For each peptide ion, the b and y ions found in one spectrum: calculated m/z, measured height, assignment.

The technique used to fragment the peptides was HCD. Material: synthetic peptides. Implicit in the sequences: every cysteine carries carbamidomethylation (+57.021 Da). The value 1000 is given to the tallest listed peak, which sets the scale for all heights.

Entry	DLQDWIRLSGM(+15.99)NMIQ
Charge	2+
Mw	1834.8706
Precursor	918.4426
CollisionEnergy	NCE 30
m/z (Th),RelativeIntensity,Annotation
147.076,1000,y1
229.118,160,b2
260.160,570,y2
357.177,120,b3
472.204,190,b4
658.283,210,b5
666.324,90,b11++
723.346,180,b12++
771.367,90,b6
788.866,360,b13++
927.468,260,b7
1040.552,300,b8
1065.518,170,y9
1127.584,280,b9
1178.602,90,y10
1331.641,200,b11
1445.684,150,b12
1576.725,190,b13
END

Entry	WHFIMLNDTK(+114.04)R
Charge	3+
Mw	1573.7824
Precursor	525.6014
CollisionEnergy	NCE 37
m/z (Th),RelativeIntensity,Annotation
175.119,620,y1
324.146,830,b2
417.257,230,y2
471.214,1000,b3
518.305,640,y3
529.250,110,b8++
584.298,500,b4
633.331,610,y4
715.338,350,b5
747.374,980,y5
860.458,220,y6
991.499,100,y7
END

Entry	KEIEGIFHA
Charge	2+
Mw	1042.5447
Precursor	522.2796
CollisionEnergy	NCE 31
m/z (Th),RelativeIntensity,Annotation
227.114,1000,y2
258.145,144,b2
371.229,124,b3
374.182,433,y3
477.756,175,b8++
487.266,103,y4
500.271,62,b4
544.288,402,y5
557.293,62,b5
670.377,216,b6
673.330,422,y6
786.414,711,y7
817.445,619,b7
915.457,608,y8
END

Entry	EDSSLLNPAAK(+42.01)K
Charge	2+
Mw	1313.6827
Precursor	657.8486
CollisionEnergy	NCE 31
m/z (Th),RelativeIntensity,Annotation
147.113,60,y1
245.077,120,b2
317.218,250,y2
332.109,50,b3
388.255,210,y3
419.141,40,b4
459.293,60,y4
532.225,50,b5
556.345,1000,y5
670.388,670,y6
783.472,620,y7
896.556,180,y8
983.588,130,y9
1070.620,150,y10
END

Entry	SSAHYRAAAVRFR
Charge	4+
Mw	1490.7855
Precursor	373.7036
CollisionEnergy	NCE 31
m/z (Th),RelativeIntensity,Annotation
175.071,60,b2
175.119,130,y1
316.195,30,y8+++
322.187,40,y2
360.219,20,y6++
370.549,220,y9+++
395.738,60,y7++
416.235,490,y10+++
439.914,1000,y11+++
468.925,990,y12+++
555.320,40,y9++
623.849,20,y10++
END

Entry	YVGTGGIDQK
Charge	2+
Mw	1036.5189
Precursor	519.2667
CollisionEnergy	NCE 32
m/z (Th),RelativeIntensity,Annotation
147.113,50,y1
263.139,260,b2
275.171,200,y2
320.160,40,b3
390.198,120,y3
503.282,20,y4
560.304,50,y5
617.325,180,y6
718.373,70,y7
775.394,1000,y8
874.463,100,y9
END

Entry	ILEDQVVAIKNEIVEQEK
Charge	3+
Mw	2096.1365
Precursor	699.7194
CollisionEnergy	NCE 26
m/z (Th),RelativeIntensity,Annotation
227.175,190,b2
356.218,20,b3
404.214,10,y3
471.245,10,b4
533.257,30,y4
558.798,40,y9++
615.340,20,y10++
632.325,40,y5
650.859,60,y11++
676.875,10,b12++
698.372,10,b6
700.393,160,y12++
745.409,30,y6
749.927,60,y13++
813.957,60,y14++
868.477,20,b8
871.470,190,y15++
874.452,10,y7
935.991,1000,y16++
988.495,50,y8
992.534,340,y17++
1116.589,40,y9
1229.674,20,y10
1300.711,30,y11
1399.779,10,y12
END

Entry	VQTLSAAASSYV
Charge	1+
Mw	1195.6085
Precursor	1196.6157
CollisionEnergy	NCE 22
m/z (Th),RelativeIntensity,Annotation
228.134,34,b2
329.182,34,b3
442.266,67,b4
529.298,79,b5
597.288,191,y6
600.335,259,b6
668.325,169,y7
671.372,607,b7
742.409,1000,b8
755.357,281,y8
829.441,461,b9
868.441,79,y9
916.473,281,b10
969.489,124,y10
1079.537,472,b11
END